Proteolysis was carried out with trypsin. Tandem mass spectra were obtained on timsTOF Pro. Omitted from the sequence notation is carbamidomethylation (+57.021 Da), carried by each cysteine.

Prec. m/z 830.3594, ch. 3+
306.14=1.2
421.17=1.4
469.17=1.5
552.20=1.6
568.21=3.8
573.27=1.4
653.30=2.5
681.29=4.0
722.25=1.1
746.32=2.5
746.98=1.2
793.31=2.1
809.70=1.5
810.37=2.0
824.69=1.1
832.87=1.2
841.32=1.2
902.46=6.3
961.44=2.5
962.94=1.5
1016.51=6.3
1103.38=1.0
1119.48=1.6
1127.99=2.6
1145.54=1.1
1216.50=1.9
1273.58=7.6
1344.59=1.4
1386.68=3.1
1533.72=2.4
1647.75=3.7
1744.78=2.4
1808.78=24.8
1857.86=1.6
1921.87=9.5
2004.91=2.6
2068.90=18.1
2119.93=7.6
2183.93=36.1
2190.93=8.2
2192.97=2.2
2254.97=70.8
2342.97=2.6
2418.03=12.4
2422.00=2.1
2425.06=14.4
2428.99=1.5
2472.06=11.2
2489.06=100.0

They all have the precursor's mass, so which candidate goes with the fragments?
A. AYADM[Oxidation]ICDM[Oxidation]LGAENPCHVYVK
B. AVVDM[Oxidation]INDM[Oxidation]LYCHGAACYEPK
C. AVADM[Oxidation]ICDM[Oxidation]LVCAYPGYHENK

A

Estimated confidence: 99%
Peak annotations: b3 = 306.14; b4 = 421.17; b5 = 568.21; y9^2+ = 573.27; a6 = 653.30; b6 = 681.29; prec-NH3^3+ = 824.69; b7 = 841.32; y7 = 902.46; y16^2+ = 961.44; y8 = 1016.51; b9 = 1103.38; y19-NH3^2+ = 1119.48; y19^2+ = 1127.99; y9 = 1145.54; y12 = 1386.68; y13 = 1533.72; y15-CH4SO = 1744.78; y15 = 1808.78; y16-CH4SO = 1857.86; y16 = 1921.87; y17-CH4SO = 2004.91; y17 = 2068.90; y18-CH4SO = 2119.93; y18 = 2183.93; y19 = 2254.97; b20 = 2342.97; y20 = 2418.03; prec = 2489.06